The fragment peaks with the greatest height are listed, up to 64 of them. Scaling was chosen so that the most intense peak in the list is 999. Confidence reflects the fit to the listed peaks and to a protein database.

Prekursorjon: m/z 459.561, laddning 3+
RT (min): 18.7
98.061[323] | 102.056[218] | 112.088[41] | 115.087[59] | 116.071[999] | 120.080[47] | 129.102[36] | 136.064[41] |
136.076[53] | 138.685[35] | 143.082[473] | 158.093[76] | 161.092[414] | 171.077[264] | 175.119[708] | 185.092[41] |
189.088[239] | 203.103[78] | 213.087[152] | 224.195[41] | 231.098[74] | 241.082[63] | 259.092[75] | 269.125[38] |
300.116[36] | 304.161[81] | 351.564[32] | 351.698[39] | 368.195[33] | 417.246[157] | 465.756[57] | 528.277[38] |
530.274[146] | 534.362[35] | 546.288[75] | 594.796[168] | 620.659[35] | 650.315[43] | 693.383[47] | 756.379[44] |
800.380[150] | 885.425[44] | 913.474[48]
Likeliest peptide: STEELDREIER - secure, 99%
Molecular formula: C55H93N17O24 | Share of listed intensity explained: 55% | Bond coverage: 8 of 10 | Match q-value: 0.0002 | Protein's organism: Sordaria macrospora | Precursor neutral mass: 1375.661 Da | Residues whose order the peaks leave open: S1-T2, L5-D6
Annotation:
y1 175.12
a2 161.09
b2-H2O 171.08
b2 189.09
Imm-E 102.06
y9++ 594.80
y3 417.25
internal TE-H2O 213.09
y8++ 530.27
y2 304.16
internal TE-CO 203.10
y1-NH3 158.09
y4 546.29
internal EE 259.09
internal TE 231.10
internal EE-H2O 241.08
y7++ 465.76
y7-NH3 913.47
Imm-R-NH3 112.09
y5++ 351.70
y4-H2O 528.28
b3-H2O 300.12

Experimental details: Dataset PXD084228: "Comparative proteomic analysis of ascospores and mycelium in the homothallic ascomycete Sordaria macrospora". In terms of species, the sample is from Sordaria macrospora. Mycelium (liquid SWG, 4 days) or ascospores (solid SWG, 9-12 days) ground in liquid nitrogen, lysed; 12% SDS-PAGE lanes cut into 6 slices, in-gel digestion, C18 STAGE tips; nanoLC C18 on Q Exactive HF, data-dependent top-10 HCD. Conditions of this sample: genotype: wild type; medium: SWG medium. Protease: trypsin. Measured on Q Exactive HF (HCD).